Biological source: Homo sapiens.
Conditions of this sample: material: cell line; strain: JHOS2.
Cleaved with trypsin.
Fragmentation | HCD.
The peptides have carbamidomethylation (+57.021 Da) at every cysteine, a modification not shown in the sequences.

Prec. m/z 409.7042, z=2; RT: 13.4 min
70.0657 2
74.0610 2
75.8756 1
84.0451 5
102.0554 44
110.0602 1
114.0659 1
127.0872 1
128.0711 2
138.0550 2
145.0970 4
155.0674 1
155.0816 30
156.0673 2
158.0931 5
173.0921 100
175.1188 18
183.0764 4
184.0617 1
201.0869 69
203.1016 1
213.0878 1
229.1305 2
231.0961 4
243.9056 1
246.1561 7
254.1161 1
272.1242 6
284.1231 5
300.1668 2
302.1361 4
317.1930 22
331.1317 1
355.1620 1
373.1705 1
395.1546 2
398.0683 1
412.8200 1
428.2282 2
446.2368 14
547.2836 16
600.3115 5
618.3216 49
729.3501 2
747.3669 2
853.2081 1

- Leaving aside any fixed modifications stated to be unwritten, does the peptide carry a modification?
  No, nothing to report.

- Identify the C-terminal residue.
  Arginine [R].

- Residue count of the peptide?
  A total of 8 residues.

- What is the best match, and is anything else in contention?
  AEATEAAR (prob. 99%)

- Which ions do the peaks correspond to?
  175.1188 (y1), 246.1561 (y2), 317.1930 (y3), 446.2368 (y4), 547.2836 (y5), 618.3216 (y6), 747.3669 (y7), 201.0869 (b2), 272.1242 (b3), 373.1705 (b4), 158.0931 (y1-NH3), 229.1305 (y2-NH3), 300.1668 (y3-NH3), 428.2282 (y4-H2O), 600.3115 (y6-H2O), 729.3501 (y7-H2O), 183.0764 (b2-H2O), 254.1161 (b3-H2O), 355.1620 (b4-H2O), 173.0921 (a2), 203.1016 (int. TE-CO), 213.0878 (int. TE-H2O), 231.0961 (int. TE), 284.1231 (int. EAT-H2O), 302.1361 (int. EAT), 74.0610 (imm T), 84.0451 (imm E-H2O), 102.0554 (imm E)

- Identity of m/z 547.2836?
  The ion observed at m/z 547.2836 is y5. It represents the last 5 residues (TEAAR), charge 1+.